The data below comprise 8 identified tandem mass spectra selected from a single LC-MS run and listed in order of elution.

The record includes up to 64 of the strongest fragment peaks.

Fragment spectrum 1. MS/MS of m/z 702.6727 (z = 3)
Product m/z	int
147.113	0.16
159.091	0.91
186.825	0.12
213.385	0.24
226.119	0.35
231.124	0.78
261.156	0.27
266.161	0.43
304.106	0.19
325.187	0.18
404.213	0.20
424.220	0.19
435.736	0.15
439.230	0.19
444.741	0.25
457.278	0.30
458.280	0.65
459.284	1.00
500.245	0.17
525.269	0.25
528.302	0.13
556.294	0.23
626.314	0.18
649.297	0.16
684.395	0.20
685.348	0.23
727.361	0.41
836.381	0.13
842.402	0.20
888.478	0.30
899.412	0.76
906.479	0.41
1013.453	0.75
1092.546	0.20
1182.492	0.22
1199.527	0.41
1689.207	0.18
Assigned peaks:
  147.113 y1
  159.091 W immonium
  226.119 internal-PQ
  261.156 y2
  266.161 b2
  325.187 internal-PQV
  424.220 y3
  439.230 internal-PQVN
  444.741 b8-18^2
  525.269 y4
  626.314 y5
  727.361 y6
  888.478 b8-18
  899.412 y8
  906.479 b8
  1013.453 y9
  1199.527 y10
Top hit: KHPQVNTTWNGDTTTYNK at M+1
Match probability: 0.99
Monoisotopic mass: 2103.9974 Da | Explained intensity: 53% | Stretches of unproven order: K1-H2, P3-T8, G11-D12

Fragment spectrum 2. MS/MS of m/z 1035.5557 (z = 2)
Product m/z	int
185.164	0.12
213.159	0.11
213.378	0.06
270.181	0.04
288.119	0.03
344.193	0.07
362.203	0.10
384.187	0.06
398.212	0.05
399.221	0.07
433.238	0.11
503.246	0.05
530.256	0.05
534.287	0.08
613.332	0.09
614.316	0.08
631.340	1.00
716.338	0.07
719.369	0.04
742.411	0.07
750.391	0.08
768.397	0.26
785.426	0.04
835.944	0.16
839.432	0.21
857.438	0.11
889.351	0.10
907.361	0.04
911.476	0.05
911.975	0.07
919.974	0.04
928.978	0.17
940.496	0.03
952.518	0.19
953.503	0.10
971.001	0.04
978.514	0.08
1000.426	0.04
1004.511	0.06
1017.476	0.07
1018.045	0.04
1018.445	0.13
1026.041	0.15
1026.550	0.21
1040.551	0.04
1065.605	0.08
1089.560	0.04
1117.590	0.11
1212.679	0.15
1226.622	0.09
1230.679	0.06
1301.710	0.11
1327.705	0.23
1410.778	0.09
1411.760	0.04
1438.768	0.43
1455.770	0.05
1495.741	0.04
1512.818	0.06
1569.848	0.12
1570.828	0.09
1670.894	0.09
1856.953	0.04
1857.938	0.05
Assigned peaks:
  185.164 a2
  213.159 b2
  270.181 b3
  288.119 internal-GET
  344.193 y3-18
  362.203 y3
  384.187 internal-PTAN
  399.221 b4
  433.238 y4
  534.287 y5
  613.332 y6-18
  614.316 b7
  631.340 y6
  742.411 b8
  750.391 y7-18
  768.397 y7
  785.426 y15^2
  835.944 y16^2
  839.432 y8
  857.438 b9
  911.476 b18^2
  911.975 b18^2 13C
  919.974 y18-18^2
  928.978 y18^2
  952.518 y9
  953.503 b19-17^2
  978.514 y19^2
  1004.511 b10
  1026.041 p-18^2
  1026.550 p-17^2
  1065.605 y10
  1117.590 b11
  1212.679 y11
  1230.679 b12
  1301.710 b13
  1327.705 y12
  1410.778 a14
  1438.768 b14
  1455.770 y13
  1512.818 y14
  1569.848 y15
  1670.894 y16
  1856.953 y18
Top hit: IVGETGGKDFILAHPTANTK at M+1
Match probability: 0.99
Monoisotopic mass: 2068.0953 Da | Explained intensity: 82% | Stretches of unproven order: T19-K20

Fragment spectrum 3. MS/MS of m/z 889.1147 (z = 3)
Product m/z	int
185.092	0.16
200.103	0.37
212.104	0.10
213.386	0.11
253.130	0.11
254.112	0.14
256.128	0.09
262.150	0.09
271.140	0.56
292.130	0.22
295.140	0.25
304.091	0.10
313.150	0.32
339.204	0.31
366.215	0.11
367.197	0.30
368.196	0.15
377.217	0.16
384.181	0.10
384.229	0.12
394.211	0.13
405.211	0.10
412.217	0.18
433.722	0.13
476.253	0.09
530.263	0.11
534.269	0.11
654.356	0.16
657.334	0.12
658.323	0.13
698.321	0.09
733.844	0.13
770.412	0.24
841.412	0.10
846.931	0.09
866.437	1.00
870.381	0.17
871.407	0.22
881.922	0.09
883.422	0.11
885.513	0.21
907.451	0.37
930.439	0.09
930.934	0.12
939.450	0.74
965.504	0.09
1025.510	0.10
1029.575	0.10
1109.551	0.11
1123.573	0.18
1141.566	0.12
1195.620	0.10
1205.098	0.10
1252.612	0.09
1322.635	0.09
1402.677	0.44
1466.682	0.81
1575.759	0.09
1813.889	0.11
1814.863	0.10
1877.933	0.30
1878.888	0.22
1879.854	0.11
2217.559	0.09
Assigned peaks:
  185.092 b2
  200.103 internal-AGA
  256.128 b3
  295.140 b4-18
  313.150 b4
  433.722 y8^2
  534.269 internal-PDAHI
  654.356 y6
  698.321 b7
  866.437 y8
  965.504 y9
  1123.573 y11
Top hit: SPAGAWQFKPVGDAGAGTVPDAHIEGK at M+2
Match probability: 0.90
Monoisotopic mass: 2662.3140 Da | Explained intensity: 24% | Stretches of unproven order: S1-P2, A5-Q7, F8-A16, G17-T18, P20-D21, A22-K27

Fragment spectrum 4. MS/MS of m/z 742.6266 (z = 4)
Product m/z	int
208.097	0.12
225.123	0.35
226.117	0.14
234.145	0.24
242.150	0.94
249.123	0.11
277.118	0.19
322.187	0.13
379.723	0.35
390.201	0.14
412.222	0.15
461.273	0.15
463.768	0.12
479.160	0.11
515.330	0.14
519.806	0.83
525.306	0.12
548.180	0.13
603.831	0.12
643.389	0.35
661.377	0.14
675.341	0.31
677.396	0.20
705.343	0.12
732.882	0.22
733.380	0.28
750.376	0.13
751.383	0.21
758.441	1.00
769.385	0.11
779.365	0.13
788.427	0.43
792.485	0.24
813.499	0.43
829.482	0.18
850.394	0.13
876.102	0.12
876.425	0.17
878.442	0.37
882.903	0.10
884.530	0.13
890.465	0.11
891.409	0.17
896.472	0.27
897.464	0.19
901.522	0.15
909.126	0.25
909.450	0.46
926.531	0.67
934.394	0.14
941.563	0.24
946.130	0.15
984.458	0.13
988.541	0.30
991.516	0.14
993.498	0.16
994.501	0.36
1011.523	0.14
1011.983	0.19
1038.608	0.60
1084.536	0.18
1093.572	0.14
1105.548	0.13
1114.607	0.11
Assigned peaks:
  225.123 b2-17
  234.145 y2
  242.150 b2
  322.187 y6-18^2
  379.723 y7^2
  412.222 internal-PSIN
  461.273 y4
  463.768 y9^2
  525.306 internal-PSINI
  643.389 y6-18
  661.377 y6
  758.441 y7
  769.385 b20^3
  829.482 y8
  876.102 y23^3
  896.472 y16^2
  909.126 y24^3
  926.531 y9
  1011.983 b17-18^2
  1084.536 y19^2
  1114.607 y11
Top hit: LQVGYTHFNDYRNPFSTPAPSINISK at M+1
Match probability: 0.90
Monoisotopic mass: 2965.4723 Da | Explained intensity: 40% | Stretches of unproven order: L1-Q2, G4-H7, F8-D10, Y11-F15, S16-T17, S21-I22, N23-I24, S25-K26

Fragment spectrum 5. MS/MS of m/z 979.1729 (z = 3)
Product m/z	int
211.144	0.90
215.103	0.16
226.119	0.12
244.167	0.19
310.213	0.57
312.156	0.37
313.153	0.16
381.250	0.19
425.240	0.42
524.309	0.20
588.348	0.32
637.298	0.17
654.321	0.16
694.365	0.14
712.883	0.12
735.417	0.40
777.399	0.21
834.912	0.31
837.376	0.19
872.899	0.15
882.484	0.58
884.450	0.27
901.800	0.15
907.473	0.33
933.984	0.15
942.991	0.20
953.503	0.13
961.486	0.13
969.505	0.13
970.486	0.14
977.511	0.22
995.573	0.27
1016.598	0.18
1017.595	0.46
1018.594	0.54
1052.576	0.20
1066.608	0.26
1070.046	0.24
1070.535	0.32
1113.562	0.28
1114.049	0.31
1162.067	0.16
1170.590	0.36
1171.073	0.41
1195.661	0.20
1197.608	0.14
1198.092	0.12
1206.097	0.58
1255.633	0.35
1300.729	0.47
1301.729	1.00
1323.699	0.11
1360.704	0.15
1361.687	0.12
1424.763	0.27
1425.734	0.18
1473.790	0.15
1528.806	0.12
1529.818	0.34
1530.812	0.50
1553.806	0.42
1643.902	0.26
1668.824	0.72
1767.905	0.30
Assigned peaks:
  211.144 internal-PL
  215.103 b2
  244.167 y2
  310.213 internal-VPL
  312.156 b3
  381.250 internal-PLVA
  425.240 b4
  524.309 b5
  588.348 y5
  712.883 y12^2
  735.417 y6
  777.399 y13^2
  834.912 y14^2
  882.484 y7
  884.450 y15^2
  907.473 y25^3
  933.984 y16^2
  977.511 y17^2
  995.573 y8
  1066.608 y9
  1070.046 y19^2
  1113.562 y20^2
  1162.067 y21-17^2
  1170.590 y21^2
  1195.661 y10
  1206.097 y22^2
  1255.633 y23^2
  1323.699 y11
  1360.704 y25^2
  1424.763 y12
  1553.806 y13
  1668.824 y14
  1767.905 y15
Top hit: DVPLVANSGQSVVN(+0.98)ETQEALFFTSRPK at M+1
Match probability: 0.90
Monoisotopic mass: 2933.4771 Da | Explained intensity: 58% | Stretches of unproven order: D1-V2, G9-Q10, T23-R25, P26-K27

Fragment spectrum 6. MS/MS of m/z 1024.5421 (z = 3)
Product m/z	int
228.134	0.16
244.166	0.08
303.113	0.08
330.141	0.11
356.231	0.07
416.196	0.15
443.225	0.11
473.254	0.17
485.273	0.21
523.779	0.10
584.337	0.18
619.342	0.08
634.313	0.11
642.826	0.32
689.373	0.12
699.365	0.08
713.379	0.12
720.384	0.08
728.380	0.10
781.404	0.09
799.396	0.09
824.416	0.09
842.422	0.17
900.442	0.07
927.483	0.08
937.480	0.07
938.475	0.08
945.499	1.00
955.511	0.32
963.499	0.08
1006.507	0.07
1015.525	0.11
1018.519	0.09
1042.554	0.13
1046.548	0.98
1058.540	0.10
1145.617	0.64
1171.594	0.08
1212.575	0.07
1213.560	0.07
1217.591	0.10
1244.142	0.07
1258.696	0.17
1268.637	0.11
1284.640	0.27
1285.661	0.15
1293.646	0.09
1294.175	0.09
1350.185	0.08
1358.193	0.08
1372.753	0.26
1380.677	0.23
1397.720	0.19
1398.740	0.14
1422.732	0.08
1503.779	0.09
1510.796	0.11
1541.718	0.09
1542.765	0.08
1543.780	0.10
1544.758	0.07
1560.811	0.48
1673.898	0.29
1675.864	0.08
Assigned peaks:
  228.134 b2
  303.113 internal-GMN
  330.141 internal-SNQ
  356.231 b3
  416.196 internal-IGMN
  443.225 internal-ISNQ
  473.254 y9^2
  485.273 b4
  523.779 y10^2
  584.337 b5
  619.342 y6
  634.313 b11-17^2
  642.826 b11^2
  699.365 b12^2
  713.379 b6
  720.384 y7
  824.416 b7-18
  842.422 b7
  927.483 y9-18
  938.475 b8-17
  945.499 y9
  955.511 b8
  963.499 b17^2
  1018.519 p-17^3
  1042.554 b9
  1046.548 y10
  1058.540 y20^2
  1145.617 y11
  1244.142 y23^2
  1258.696 y12
  1284.640 b11
  1358.193 y25^2
  1372.753 y13
  1380.677 b12-17
  1397.720 b12
  1503.779 y14
  1510.796 b13
  1542.765 y15-18
  1543.780 y15-17
  1560.811 y15
  1673.898 y16
Top hit: NLKEVEEISNQIIGMNLVTPQTSAEGKK at M+1
Match probability: 0.99
Monoisotopic mass: 3069.6016 Da | Explained intensity: 80% | Stretches of unproven order: N1-L2, N10-Q11, P20-Q21, S23-K28

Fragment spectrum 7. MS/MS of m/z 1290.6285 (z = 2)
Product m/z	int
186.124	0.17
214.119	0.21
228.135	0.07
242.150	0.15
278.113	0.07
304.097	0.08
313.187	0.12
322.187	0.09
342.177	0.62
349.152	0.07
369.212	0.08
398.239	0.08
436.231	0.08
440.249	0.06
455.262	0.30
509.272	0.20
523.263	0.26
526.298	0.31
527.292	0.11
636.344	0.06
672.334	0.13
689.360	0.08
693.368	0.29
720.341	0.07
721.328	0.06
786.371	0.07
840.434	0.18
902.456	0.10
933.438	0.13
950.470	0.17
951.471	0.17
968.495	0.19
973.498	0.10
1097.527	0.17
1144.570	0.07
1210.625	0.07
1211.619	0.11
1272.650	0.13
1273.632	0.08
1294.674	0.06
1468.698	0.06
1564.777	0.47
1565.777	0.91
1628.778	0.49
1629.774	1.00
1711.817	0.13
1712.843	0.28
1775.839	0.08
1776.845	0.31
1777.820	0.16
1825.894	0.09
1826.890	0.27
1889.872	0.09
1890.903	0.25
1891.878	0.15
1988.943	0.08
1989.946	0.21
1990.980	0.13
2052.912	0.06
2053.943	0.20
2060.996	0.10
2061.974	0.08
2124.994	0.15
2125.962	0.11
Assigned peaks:
  186.124 a2
  214.119 b2
  228.135 internal-VQ
  242.150 internal-QL
  278.113 internal-YN
  313.187 internal-QLA
  322.187 y2
  342.177 b3
  349.152 internal-AYN
  436.231 y3
  455.262 b4
  509.272 b5-17
  523.263 y4
  526.298 b5
  636.344 y5
  672.334 b6-17
  689.360 b6
  693.368 y6
  786.371 b7-17
  840.434 y7
  933.438 b8-17
  950.470 b8
  951.471 y8-17
  968.495 y8
  1097.527 y9
  1210.625 y10
  1211.619 y10 13C
  1564.777 y14-64
  1565.777 y14-64 13C
  1628.778 y14
  1629.774 y14 13C
  1775.839 y15
  1776.845 y15 13C
  1825.894 y16-64
  1826.890 y16-64 13C
  1889.872 y16
  1988.943 y17-64
  1989.946 y17-64 13C
  2124.994 b19-18
  2125.962 b19-17
Top hit: NVQLAYNFPSSM(+15.99)IEQFGLSNFR at M+2
Match probability: 0.99
Monoisotopic mass: 2577.2322 Da | Explained intensity: 77% | Stretches of unproven order: N1-V2, P9-M12, F21-R22

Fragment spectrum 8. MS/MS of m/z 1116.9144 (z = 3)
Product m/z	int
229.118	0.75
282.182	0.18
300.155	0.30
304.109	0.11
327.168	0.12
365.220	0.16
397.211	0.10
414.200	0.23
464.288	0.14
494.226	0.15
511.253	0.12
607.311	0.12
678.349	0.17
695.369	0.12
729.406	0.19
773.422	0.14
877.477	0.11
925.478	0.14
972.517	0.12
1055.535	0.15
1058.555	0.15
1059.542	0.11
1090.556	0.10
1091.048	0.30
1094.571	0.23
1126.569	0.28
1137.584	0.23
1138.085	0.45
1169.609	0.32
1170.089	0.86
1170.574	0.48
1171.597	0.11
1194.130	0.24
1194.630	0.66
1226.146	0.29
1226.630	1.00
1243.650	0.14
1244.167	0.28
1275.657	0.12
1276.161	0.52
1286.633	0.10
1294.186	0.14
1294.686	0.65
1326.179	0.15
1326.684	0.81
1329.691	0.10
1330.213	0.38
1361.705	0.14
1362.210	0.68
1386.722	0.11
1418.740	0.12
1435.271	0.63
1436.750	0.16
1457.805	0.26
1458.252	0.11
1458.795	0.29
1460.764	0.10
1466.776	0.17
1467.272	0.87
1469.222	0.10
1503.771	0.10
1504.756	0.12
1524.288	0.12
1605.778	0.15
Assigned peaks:
  229.118 b2
  282.182 internal-PLA
  300.155 b3
  414.200 b4
  494.226 b5-17
  511.253 b5
  607.311 b6-17
  678.349 b7-17
  695.369 b7
  729.406 y12^2
  773.422 y6
  877.477 b9-18
  972.517 y16-18^2
  1058.555 y18-64^2
  1090.556 y18^2
  1091.048 y18^2 13C
  1194.130 y21-64^2
  1194.630 y21-64^2 13C
  1226.146 y21^2
  1275.657 y22^2
  1276.161 y22^2 13C
  1294.186 y23-64^2
  1294.686 y23-64^2 13C
  1326.179 y23^2
  1326.684 y11-18
  1361.705 y24^2
  1362.210 y24^2 13C
  1457.805 y12
  1458.252 y26-17^2
  1466.776 y26^2
  1467.272 y26^2 13C
Top hit: DIANPLATVLSAAM(+15.99)LFEDLELVTEAEEIRR at M+3
Match probability: 0.90
Monoisotopic mass: 3344.7174 Da | Explained intensity: 53% | Stretches of unproven order: D1-I2, L10-A12, A13-D18, L19-E24, A25-R30

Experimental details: Taxonomy: Maribacter sp. MAR_2009_72. Experimental condition: strain: MAR_2009_72 (DSM 29384); material: cells; medium: HaHa_100V with 0.3 g/L casamino acids; treatment: galactose; dose: 2 g/L; time: harvest at OD600 0.25. Digestion of the proteins employed trypsin. Mass spectrometer Q Exactive HF, fragmentation HCD.